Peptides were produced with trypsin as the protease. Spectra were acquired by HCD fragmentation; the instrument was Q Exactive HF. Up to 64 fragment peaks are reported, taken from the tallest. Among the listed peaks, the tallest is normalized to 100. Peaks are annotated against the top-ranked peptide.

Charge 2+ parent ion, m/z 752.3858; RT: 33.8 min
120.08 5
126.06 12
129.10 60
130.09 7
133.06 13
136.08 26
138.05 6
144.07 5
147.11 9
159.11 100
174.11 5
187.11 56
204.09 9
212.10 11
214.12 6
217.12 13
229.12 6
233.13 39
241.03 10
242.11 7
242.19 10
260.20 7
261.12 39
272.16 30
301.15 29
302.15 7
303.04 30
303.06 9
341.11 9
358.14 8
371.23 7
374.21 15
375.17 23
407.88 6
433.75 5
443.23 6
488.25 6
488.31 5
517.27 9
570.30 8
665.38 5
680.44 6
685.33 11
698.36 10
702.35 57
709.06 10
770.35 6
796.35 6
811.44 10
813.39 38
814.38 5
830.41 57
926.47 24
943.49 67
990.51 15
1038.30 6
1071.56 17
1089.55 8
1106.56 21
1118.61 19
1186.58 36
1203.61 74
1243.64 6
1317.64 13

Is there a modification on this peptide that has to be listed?
No.

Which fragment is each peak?
133.06: y1
136.08: immonium Y
159.11: a2
187.11: b2
212.10: NP internal
214.12: VN internal
229.12: LD internal
233.13: PY-CO internal
261.12: PY internal
301.15: b3
374.21: PYL internal
375.17: NPY internal
488.25: NPYL internal
517.27: y4
685.33: y6-NH3
702.35: y6
813.39: y7-NH3
830.41: y7
926.47: y8-NH3
943.49: y8
1106.56: y9
1186.58: y10-NH3
1203.61: y10
1317.64: y11

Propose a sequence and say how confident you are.
#1 SVNPYLQGQRLDN	firm, 99%

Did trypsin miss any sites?
Cleavage did not occur after R10; the total is 1.

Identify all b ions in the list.
b2 and b3.

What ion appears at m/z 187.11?
The peak at m/z 187.11 is b2: the first 2 residues (SV), charge 1+.